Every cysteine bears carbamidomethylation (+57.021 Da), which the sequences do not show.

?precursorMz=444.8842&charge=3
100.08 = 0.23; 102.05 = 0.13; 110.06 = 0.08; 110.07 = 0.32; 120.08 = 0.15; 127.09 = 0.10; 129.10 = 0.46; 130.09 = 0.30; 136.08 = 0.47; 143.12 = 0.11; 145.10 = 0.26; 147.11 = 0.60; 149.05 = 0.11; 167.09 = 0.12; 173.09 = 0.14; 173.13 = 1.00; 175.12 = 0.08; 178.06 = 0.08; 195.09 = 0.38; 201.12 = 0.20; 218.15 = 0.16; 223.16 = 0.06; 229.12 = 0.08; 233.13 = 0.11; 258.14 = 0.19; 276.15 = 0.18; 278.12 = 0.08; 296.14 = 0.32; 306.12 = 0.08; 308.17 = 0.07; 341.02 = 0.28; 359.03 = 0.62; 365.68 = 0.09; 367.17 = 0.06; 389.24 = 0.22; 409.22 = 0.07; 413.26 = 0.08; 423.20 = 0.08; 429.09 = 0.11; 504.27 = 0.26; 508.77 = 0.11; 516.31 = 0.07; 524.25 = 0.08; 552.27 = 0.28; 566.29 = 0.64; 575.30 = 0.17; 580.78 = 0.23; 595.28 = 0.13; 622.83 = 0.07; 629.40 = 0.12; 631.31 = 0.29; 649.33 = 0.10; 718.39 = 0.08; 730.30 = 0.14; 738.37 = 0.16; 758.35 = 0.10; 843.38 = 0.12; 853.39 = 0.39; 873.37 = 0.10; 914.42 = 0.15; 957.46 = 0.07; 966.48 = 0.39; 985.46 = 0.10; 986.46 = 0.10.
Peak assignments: 147.11 y(1)+, 276.15 y(2)+, 389.24 y(3)+, 504.27 y(4)+, 575.30 y(5)+, 738.37 y(6)+, 853.39 y(7)+, 966.48 y(8)+, 552.27 y(9)++, 580.78 y(10)++, 631.31 y(11)++, 173.09 b(2)+, 367.17 b(4)+, 595.28 b(6)+, 758.35 b(7)+, 129.10 y(1)-H2O+, 130.09 y(1)-NH3+, 258.14 y(2)-H2O+, 145.10 a(2)+, 167.09 internal GH-CO, 195.09 internal GH, 201.12 internal ID-CO, 229.12 internal ID, 278.12 internal TGH-H2O, 296.14 internal TGH, 308.17 internal GHI, 409.22 internal TGHI, 423.20 internal GHID, 102.05 Imm-E, 110.07 Imm-H, 136.08 Imm-Y
Likeliest peptide: ATGHIDYADLEK
Conf.: 99%
PTMs: none
Error: -3.7 ppm
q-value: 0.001
Neutral mass: 1331.631 Da
Peptide ends: one end was not made by the enzyme

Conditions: Protease used: trypsin. Instrument = Orbitrap Exploris 480; fragmentation = HCD.